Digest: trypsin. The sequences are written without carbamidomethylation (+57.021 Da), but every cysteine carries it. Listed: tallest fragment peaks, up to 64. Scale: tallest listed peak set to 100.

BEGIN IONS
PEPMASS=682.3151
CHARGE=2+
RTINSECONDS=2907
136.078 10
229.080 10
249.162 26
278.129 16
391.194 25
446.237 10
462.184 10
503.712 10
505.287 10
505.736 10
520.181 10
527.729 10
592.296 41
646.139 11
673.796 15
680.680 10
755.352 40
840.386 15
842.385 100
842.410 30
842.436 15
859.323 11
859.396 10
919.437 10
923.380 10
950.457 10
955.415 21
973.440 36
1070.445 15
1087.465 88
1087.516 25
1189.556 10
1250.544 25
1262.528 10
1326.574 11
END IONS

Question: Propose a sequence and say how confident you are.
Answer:
  LYNMSYSEASAK 0.99

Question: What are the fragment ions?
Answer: imm. Y (136.08) | a2 (249.16) | b3 (391.19) | y6 (592.30) | prec-NH3(2+) (673.80) | y7 (755.35) | y8 (842.39) | y9-H2O (955.42) | y9 (973.44) | y10-NH3 (1070.45) | y10 (1087.47) | y11 (1250.54)

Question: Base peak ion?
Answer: The ion y8 gives the peak at m/z 842.385; it corresponds to the last 8 residues (SYSEASAK), charge 1+.

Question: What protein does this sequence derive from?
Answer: Member Ras oncogene family RAB18A (D915_005091, A0A4E0RC78), residues 145 to 156.

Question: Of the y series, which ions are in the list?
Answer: y6, y7, y8, y9, y10 and y11.